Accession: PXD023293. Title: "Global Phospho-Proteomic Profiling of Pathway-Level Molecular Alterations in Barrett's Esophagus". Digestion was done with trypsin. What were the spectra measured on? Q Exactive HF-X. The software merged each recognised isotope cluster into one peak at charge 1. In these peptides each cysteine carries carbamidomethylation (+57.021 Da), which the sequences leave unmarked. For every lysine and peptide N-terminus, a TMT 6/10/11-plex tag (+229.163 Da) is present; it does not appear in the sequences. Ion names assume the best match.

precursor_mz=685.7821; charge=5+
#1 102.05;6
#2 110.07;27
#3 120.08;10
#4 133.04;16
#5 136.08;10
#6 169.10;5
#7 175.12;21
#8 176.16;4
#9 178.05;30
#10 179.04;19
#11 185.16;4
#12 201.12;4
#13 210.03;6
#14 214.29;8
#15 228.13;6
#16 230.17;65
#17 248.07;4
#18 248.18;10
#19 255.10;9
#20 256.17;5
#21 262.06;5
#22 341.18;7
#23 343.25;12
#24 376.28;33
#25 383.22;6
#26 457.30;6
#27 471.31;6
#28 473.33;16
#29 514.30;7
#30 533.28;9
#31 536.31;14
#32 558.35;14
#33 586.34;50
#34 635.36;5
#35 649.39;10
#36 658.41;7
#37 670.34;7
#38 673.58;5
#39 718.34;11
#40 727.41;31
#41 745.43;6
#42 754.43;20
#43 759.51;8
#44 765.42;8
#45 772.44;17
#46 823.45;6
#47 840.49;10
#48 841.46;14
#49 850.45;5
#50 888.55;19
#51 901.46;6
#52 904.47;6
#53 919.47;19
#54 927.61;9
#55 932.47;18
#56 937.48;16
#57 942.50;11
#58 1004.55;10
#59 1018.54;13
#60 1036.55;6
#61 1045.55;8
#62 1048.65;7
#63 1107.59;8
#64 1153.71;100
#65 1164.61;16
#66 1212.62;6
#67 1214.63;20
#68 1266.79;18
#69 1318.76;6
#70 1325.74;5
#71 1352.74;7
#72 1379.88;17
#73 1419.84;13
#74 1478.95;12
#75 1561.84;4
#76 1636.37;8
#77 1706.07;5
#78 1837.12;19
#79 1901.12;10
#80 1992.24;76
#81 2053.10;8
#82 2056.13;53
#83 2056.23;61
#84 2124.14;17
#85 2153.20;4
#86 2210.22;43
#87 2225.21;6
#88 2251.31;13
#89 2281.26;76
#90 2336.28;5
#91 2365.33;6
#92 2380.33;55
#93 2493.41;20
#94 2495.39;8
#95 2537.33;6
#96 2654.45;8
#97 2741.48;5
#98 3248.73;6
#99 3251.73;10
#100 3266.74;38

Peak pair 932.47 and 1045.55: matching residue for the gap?
The gap amounts to 113.08; the matching residue is leucine or isoleucine (L/I) at residue mass 113.08.

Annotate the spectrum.
y1 +K at 376.28, y2 +C at 536.31, y3 +L at 649.39, y8 at 1419.84, y12 at 2153.20, y13 +G at 2210.22, y14 +A at 2281.26, y15 +V at 2380.33, y16 +L at 2493.41, b1 +L at 343.25, b3 +GG at 457.30, b4 +E at 586.34, b6 +VS at 772.44, b7 +C at 932.47, b8 +L at 1045.55, b6-H2O at 754.43, a4 at 558.35, a7 at 904.47, int(VAG) at 228.13, immonium E at 102.05, immonium C(cam) at 133.04, intact tag at 230.17

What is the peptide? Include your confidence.
LGGEVSCLVAGTKCDKVAQDLCK
Confidence: firm

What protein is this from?
Electron transfer flavoprotein subunit alpha, mitochondrial (ETFA, P13804), residues 47 to 69.

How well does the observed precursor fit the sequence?
From the calculated m/z, 685.7813, an error of +1.2 ppm follows.

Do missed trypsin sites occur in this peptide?
2 skipped, after K13 and K16.